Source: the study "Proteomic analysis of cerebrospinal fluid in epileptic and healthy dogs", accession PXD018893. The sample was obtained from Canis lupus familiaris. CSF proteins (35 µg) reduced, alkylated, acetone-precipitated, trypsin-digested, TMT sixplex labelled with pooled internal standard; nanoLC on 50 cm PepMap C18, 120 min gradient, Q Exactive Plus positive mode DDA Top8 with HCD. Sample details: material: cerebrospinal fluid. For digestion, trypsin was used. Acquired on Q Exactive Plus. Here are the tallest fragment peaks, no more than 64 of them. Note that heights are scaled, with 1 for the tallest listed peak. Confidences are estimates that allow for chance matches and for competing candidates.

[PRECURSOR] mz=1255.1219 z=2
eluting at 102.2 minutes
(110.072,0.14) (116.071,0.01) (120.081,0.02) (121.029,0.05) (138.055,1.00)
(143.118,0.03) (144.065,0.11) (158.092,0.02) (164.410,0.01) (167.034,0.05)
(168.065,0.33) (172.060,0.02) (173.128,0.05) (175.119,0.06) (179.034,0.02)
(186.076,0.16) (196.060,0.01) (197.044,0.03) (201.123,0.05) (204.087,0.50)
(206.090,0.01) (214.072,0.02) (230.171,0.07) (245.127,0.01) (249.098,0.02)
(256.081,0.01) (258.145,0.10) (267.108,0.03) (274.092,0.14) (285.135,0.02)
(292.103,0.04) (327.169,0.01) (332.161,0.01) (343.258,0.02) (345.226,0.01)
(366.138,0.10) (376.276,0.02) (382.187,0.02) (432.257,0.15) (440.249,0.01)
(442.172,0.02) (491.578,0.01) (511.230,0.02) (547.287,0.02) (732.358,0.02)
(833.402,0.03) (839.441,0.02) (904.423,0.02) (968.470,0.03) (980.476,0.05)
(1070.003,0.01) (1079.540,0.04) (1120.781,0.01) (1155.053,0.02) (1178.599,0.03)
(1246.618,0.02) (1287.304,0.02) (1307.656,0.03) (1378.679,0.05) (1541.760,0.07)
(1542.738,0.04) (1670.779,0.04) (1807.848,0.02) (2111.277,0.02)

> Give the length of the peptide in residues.
Length: 23 residues.

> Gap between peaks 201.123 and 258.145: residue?
The step is 57.022; glycine (G) has residue mass 57.021 and matches it.

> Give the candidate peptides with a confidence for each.
SLGISPFHEYAEVVFTANDSGLR, probability 99%

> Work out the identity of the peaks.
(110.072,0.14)[Imm-H] (116.071,0.01)[unknown] (120.081,0.02)[Imm-F] (121.029,0.05)[unknown] (138.055,1.00)[unknown]
(143.118,0.03)[unknown] (144.065,0.11)[unknown] (158.092,0.02)[y1-NH3] (164.410,0.01)[unknown] (167.034,0.05)[unknown]
(168.065,0.33)[unknown] (172.060,0.02)[unknown] (173.128,0.05)[a2] (175.119,0.06)[y1] (179.034,0.02)[unknown]
(186.076,0.16)[unknown] (196.060,0.01)[unknown] (197.044,0.03)[unknown] (201.123,0.05)[b2] (204.087,0.50)[unknown]
(206.090,0.01)[unknown] (214.072,0.02)[unknown] (230.171,0.07)[unknown] (245.127,0.01)[unknown] (249.098,0.02)[unknown]
(256.081,0.01)[unknown] (258.145,0.10)[b3] (267.108,0.03)[unknown] (274.092,0.14)[unknown] (285.135,0.02)[unknown]
(292.103,0.04)[unknown] (327.169,0.01)[unknown] (332.161,0.01)[int. SPF] (343.258,0.02)[unknown] (345.226,0.01)[y3]
(366.138,0.10)[unknown] (376.276,0.02)[unknown] (382.187,0.02)[int. PFH] (432.257,0.15)[y4] (440.249,0.01)[b5-H2O]
(442.172,0.02)[unknown] (491.578,0.01)[unknown] (511.230,0.02)[int. PFHE] (547.287,0.02)[y5] (732.358,0.02)[y7]
(833.402,0.03)[y8] (839.441,0.02)[b8] (904.423,0.02)[y16(2+)] (968.470,0.03)[b9] (980.476,0.05)[y9]
(1070.003,0.01)[y19(2+)] (1079.540,0.04)[y10] (1120.781,0.01)[unknown] (1155.053,0.02)[y21(2+)] (1178.599,0.03)[y11]
(1246.618,0.02)[p-NH3(2+)] (1287.304,0.02)[unknown] (1307.656,0.03)[y12] (1378.679,0.05)[y13] (1541.760,0.07)[y14]
(1542.738,0.04)[unknown] (1670.779,0.04)[y15] (1807.848,0.02)[y16] (2111.277,0.02)[unknown]